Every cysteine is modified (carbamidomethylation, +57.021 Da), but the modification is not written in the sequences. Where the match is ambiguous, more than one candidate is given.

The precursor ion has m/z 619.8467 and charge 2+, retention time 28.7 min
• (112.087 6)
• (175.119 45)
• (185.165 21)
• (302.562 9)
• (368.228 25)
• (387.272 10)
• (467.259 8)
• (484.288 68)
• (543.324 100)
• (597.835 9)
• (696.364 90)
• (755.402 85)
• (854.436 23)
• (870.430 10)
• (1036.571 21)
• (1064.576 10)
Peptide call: LVRDPDGTPIR
How sure: 99%
Modifications: none
Elemental formula: C53H91N17O17
Order not shown by the fragments: L1-R3, P5-D6, G7-T8, P9-I10
Peak labels:
• (112.087 6) "imm. R-NH3"
• (175.119 45) "y1"
• (185.165 21) "a2"
• (302.562 9) "unassigned"
• (368.228 25) "y3-NH3"
• (387.272 10) "unassigned"
• (467.259 8) "b4-NH3"
• (484.288 68) "b4"
• (543.324 100) "y5"
• (597.835 9) "unassigned"
• (696.364 90) "b6"
• (755.402 85) "y7"
• (854.436 23) "b8"
• (870.430 10) "y8"
• (1036.571 21) "a10"
• (1064.576 10) "b10"

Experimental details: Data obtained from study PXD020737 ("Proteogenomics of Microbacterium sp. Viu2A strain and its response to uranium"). The sample material stems from Microbacterium sp. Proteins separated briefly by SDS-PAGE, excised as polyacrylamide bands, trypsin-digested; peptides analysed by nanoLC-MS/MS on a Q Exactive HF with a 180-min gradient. Conditions of this sample: strain: Viu2A. Digested with trypsin. Mass spectrometer used: Q Exactive HF.